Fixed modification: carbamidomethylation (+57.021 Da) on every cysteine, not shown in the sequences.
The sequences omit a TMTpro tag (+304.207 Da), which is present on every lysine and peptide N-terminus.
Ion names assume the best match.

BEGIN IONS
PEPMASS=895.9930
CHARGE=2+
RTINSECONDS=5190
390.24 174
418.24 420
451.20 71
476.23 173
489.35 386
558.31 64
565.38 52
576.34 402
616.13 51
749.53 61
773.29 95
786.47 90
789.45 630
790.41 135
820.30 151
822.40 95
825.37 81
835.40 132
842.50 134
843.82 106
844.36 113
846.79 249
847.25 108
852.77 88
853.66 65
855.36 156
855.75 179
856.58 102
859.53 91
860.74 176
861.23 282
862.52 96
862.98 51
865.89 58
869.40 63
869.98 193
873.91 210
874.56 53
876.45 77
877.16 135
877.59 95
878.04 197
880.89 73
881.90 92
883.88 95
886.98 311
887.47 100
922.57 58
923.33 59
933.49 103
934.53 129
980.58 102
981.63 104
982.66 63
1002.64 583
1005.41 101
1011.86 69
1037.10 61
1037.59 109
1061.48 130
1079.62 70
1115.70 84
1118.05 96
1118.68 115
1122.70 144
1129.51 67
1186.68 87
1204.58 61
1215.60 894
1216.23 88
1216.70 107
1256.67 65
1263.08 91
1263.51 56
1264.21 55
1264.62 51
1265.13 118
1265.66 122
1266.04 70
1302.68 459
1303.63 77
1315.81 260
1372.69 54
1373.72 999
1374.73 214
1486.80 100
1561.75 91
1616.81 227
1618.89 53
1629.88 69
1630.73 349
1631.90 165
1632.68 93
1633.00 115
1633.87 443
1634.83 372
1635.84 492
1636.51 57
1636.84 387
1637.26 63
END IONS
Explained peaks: 1373.72 y13 | 1215.60 y11 | 789.45 y7 | 1002.64 b7 | 1302.68 y12 | 418.24 b1 | 576.34 b3 | 489.35 b2 | 886.98 parent-H2O 2+ | 1315.81 b10 | 1616.81 b13 | 1374.73 y13 iso1 | 390.24 a1 | 476.23 y4 | 790.41 y7 iso1 | 1118.68 y10 | 1005.41 y9 | 859.53 a6 | 786.47 b5 | 1186.68 b9 | 1115.70 b8 | 1303.63 y12 iso1 | 558.31 b3-H2O
Proposed peptides: {"LASPLTDLAETAER": 0.99}
Molecular formula: C71[13C]7H132N18[15N]2O27
Bonds covered: 10 of 13
Residues whose order the peaks leave open: T6-D7, T11-E13

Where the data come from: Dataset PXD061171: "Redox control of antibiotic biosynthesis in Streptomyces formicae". This one is from Streptomyces formicae. Conditions of this sample: material: whole-cell biomass; medium: SFM agar; time: 5 days growth. Enzymatic digestion was performed using trypsin. These are CID spectra acquired on Orbitrap Eclipse. Expect fragment mass errors of up to 0.5 m/z.